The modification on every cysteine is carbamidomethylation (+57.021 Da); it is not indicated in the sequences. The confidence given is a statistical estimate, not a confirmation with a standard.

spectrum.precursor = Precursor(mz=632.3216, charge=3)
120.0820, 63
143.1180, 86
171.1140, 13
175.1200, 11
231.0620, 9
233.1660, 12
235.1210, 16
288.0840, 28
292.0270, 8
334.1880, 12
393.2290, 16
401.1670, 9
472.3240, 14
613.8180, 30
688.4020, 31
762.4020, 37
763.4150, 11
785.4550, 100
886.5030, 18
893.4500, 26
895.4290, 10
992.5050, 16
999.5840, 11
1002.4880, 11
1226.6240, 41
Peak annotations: 175.1200 y1; 472.3240 y4; 688.4020 y6; 785.4550 y7; 393.2290 y7++; 886.5030 y8; 999.5840 y9; 231.0620 b2; 120.0820 imm F
Ranking:
#1 DDVTGSSSFLTPSEIAIR: 90%
Modified residues: none
Calculated monoisotopic mass: 1893.9320 Da
Explained intensity: 43%
Cleavages seen: 7 of 17
Species: Arabidopsis thaliana
Neutral mass: 1893.943 Da
Order not shown by the fragments: V3-F9, S13-E14, I15-I17

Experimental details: organism=Arabidopsis thaliana. Conditions of this sample: strain: Col-0; genotype: wild type; material: seedlings (cotyledons); treatment: none (no lincomycin); time: 6 days after sowing; extract: soluble protein fraction. Enzyme: trypsin. Data were collected on Q Exactive.